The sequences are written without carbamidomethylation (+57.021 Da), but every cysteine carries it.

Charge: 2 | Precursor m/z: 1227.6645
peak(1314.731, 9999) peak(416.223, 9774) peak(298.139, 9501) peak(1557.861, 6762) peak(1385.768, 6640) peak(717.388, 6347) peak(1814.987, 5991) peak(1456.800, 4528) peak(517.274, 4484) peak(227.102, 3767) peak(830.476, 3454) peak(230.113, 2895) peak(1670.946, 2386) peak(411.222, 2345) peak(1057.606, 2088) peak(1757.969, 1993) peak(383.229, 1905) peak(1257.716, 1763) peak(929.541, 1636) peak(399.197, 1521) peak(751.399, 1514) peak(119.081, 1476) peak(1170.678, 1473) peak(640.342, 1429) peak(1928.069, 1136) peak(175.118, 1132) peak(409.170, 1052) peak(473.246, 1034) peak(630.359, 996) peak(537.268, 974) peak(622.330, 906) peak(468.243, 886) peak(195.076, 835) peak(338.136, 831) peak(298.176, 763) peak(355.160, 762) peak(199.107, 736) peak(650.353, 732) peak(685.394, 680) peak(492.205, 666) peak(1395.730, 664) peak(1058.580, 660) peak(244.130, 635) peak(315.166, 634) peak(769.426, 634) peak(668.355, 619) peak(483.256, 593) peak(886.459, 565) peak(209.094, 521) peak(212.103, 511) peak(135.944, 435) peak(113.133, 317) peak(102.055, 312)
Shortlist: {"TQPEALGSLTAAGSLQVLSLTPGSR": "99%"}
PTMs: none
Molecular formula: C105H180N30O37
Error: +0.8 ppm
Matched intensity: 84%
Backbone bonds with an ion: 19 of 24
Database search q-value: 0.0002
Measured neutral mass: 2453.314 Da
Order not shown by the fragments: T1-Q2, P3-A5, P22-S24
Interpreted peaks: {"E immonium": 102.055, "y1": 175.118, "int(TP)": 199.107, "int(PE-H2O)": 209.094, "b2-H2O": 212.103, "int(PE)": 227.102, "b2": 230.113, "int(TAA)": 244.130, "int(PEA)": 298.139, "int(QPE)": 355.160, "y4-NH3": 399.197, "int(PEAL)": 411.222, "y4": 416.223, "int(PEALG)": 468.243, "y5": 517.274, "b6-H2O": 622.330, "y6": 630.359, "y7": 717.388, "y8": 830.476, "y9": 929.541, "y10": 1057.606, "y11": 1170.678, "y12": 1257.716, "y13": 1314.731, "y14": 1385.768, "y15": 1456.800, "y16": 1557.861, "y17": 1670.946, "y18": 1757.969, "y19": 1814.987, "y20": 1928.069}

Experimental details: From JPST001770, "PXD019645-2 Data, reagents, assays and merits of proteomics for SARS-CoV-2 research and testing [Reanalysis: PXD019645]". Protein cleavage by trypsin. Instrument for these spectra: Orbitrap Fusion Lumos.